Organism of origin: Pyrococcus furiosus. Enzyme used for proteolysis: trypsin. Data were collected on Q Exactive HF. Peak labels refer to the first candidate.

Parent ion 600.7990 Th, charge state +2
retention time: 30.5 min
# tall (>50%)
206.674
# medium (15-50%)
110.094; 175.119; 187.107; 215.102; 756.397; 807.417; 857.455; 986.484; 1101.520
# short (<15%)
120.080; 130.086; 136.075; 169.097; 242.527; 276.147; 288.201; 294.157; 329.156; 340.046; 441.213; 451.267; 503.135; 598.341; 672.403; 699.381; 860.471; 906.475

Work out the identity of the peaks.
y1 +R (175.119); y2 +I (288.201); y3 +Y (451.267); y4 +F (598.341); y5 +T (699.381); y6 +G (756.397); y7 +T (857.455); y8 +E (986.484); y9 +D (1101.520); b2 +VD (215.102); a2 (187.107); immonium F (120.080); immonium Y (136.075)

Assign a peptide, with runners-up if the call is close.
VDETGTFYIR 99%

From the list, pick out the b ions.
b2.

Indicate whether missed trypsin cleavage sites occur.
Missed cleavages: none.

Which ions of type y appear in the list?
y1, y2, y3, y4, y5, y6, y7, y8 and y9.

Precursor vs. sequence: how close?
Theoretical m/z 600.7984; mass error +1.0 ppm.